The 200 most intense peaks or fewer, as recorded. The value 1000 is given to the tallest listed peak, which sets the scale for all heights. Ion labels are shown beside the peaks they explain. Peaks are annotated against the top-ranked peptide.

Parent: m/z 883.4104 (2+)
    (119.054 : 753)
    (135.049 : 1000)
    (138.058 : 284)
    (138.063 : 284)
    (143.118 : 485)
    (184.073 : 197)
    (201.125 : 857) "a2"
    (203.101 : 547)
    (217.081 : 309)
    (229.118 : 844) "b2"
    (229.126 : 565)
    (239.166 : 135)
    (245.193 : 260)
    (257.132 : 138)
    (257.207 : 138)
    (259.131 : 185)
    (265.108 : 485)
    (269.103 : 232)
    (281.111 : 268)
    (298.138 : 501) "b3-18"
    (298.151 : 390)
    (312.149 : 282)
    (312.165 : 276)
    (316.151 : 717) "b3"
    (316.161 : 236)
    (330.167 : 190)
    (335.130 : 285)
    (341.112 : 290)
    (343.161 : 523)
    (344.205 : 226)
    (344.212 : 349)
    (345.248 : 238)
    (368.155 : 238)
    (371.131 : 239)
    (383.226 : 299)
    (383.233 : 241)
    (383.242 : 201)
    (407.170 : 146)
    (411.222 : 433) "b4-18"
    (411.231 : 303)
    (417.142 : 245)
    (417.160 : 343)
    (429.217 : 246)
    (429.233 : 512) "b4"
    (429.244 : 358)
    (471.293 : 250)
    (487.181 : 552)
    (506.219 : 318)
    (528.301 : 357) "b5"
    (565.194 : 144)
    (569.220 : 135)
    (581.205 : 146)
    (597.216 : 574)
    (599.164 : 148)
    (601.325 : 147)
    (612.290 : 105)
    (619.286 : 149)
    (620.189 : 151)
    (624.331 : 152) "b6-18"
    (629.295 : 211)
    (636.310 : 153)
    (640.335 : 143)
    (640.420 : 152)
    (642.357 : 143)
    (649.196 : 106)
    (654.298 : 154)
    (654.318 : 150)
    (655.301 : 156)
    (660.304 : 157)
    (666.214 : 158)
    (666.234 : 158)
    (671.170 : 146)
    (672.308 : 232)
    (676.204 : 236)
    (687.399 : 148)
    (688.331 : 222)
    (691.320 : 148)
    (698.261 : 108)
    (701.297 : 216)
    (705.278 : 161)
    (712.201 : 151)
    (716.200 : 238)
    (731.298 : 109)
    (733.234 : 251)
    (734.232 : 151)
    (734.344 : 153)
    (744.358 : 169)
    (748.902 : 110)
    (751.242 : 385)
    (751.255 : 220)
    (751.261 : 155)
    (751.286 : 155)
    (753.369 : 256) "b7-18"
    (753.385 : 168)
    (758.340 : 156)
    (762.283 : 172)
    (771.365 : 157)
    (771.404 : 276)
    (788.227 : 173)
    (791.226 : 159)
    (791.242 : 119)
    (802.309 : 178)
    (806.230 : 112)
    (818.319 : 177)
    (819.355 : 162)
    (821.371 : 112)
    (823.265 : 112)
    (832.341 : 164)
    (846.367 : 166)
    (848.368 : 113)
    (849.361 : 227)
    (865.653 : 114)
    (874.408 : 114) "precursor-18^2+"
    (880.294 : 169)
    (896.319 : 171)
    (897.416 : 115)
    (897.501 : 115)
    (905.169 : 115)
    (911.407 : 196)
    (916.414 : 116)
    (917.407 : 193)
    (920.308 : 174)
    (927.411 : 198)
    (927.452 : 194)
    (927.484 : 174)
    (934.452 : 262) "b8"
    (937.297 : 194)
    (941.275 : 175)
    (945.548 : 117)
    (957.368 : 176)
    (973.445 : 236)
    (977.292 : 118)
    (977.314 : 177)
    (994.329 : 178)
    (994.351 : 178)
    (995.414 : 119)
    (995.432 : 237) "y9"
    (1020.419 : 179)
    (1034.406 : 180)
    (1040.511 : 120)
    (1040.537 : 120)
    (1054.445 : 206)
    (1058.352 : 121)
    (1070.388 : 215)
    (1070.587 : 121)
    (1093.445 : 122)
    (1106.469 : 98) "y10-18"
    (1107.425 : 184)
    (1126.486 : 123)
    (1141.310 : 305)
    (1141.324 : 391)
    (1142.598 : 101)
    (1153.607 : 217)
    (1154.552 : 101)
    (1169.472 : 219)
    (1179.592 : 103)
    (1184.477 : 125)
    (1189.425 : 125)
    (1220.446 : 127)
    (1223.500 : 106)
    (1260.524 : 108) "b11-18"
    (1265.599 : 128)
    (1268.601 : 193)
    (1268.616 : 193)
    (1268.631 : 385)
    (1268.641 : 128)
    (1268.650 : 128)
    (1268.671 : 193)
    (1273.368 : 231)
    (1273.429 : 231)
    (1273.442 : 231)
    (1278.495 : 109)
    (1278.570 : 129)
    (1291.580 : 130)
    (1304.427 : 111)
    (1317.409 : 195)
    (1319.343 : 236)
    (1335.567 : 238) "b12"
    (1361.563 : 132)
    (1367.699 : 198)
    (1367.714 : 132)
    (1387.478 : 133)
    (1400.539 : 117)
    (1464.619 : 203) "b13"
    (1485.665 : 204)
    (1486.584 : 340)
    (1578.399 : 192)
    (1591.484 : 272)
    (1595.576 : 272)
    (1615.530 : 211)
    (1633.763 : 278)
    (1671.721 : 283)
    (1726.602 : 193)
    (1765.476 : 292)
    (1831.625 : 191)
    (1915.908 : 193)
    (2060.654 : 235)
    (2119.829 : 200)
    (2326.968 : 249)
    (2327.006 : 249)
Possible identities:
1. VESLVNEYDDNGEGII - 0.99
Calculated mass: 1764.8054 Da | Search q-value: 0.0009 | Measured neutral mass: 1764.806 Da | Residues the ladder does not order: V1-E2, N6-E7, D9-G12, G14-I16

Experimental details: Source organism: Homo sapiens. Experimental condition: run type: fraction series; strain: IHW09084; material: HLA-homozygous B lymphoblastoid cells; medium: RPMI with 15% fetal bovine serum and sodium pyruvate; extract: HLA-DQ-bound peptides (SPVL3 antibody affinity eluate); fraction: RP-HPLC fraction 23. Enzyme field: none; sample not digested. The experiment used TripleTOF 5600 as its mass spectrometer.